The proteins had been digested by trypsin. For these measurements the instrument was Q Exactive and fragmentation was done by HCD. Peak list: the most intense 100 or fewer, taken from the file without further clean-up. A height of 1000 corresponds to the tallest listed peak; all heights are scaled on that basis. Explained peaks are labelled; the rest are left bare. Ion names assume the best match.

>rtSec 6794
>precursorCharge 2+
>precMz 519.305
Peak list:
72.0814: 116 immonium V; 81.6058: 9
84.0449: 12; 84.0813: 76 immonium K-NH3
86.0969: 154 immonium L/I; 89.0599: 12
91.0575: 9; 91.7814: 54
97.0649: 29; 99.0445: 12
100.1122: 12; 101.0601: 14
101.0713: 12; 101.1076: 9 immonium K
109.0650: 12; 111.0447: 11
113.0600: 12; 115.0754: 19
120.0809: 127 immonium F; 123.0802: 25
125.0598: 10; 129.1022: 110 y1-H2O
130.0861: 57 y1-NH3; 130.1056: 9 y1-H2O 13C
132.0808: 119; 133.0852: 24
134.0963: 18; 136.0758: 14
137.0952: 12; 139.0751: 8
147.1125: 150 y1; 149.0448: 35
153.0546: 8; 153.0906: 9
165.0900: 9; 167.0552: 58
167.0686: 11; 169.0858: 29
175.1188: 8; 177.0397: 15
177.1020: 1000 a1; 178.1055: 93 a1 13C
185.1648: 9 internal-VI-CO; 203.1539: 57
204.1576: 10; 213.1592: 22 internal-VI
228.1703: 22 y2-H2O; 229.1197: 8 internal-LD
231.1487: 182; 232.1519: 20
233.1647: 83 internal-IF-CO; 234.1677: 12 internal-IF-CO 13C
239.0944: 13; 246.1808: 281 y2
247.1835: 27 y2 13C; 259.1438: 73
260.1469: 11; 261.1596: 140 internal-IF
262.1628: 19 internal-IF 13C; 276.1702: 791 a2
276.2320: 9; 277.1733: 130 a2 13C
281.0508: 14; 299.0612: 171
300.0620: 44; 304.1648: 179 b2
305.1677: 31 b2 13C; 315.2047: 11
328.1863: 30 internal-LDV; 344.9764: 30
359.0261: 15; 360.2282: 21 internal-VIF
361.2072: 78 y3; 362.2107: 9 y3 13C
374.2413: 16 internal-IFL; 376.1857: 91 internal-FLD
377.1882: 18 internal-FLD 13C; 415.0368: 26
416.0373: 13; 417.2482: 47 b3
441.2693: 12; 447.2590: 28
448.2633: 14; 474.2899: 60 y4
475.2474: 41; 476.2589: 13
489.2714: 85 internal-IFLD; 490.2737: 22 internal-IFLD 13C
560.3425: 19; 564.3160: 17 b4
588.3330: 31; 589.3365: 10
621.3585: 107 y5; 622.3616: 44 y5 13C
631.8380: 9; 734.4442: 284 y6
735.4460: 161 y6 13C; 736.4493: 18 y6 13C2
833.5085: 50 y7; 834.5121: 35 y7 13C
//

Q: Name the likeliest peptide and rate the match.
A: (+57.02)-FVIFLDVK 90%

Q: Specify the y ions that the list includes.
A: y1, y2, y3, y4, y5, y6 and y7.

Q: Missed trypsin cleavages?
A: None present.

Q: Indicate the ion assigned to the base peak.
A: The ion a1 accounts for m/z 177.1020: the first residue (F), charge 1+, minus CO.